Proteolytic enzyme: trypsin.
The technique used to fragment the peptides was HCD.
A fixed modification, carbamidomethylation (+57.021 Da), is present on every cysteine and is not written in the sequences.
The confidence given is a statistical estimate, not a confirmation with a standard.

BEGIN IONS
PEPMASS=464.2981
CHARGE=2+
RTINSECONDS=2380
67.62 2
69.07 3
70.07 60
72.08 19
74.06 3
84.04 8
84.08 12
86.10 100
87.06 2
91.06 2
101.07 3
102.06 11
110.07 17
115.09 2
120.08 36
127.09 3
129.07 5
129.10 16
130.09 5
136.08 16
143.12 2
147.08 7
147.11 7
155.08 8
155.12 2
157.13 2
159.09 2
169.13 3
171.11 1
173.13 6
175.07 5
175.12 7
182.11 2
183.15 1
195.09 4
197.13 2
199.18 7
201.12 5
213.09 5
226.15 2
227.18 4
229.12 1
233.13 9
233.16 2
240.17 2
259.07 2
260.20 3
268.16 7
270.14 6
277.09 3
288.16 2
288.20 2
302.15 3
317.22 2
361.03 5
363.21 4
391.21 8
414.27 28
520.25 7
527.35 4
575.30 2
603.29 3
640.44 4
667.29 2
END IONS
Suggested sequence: SSILIPGIK, probability 0.75; alternatively SSLLIPGIK, probability 0.25
Assignments for the leading candidate:
70.07  P immonium
84.08  K-NH3 immonium
86.10  L/I immonium
127.09  int. PG-CO
129.10  y1-H2O
130.09  y1-NH3
143.12  int. GI-CO
147.08  a2
147.11  y1
155.08  int. PG
171.11  int. GI
173.13  int. SI-CO
175.07  b2
199.18  int. IL-CO
201.12  int. SI
227.18  int. IL
260.20  y2
268.16  int. IPG
270.14  b3-H2O
288.16  b3
317.22  y3
414.27  y4
527.35  y5
640.44  y6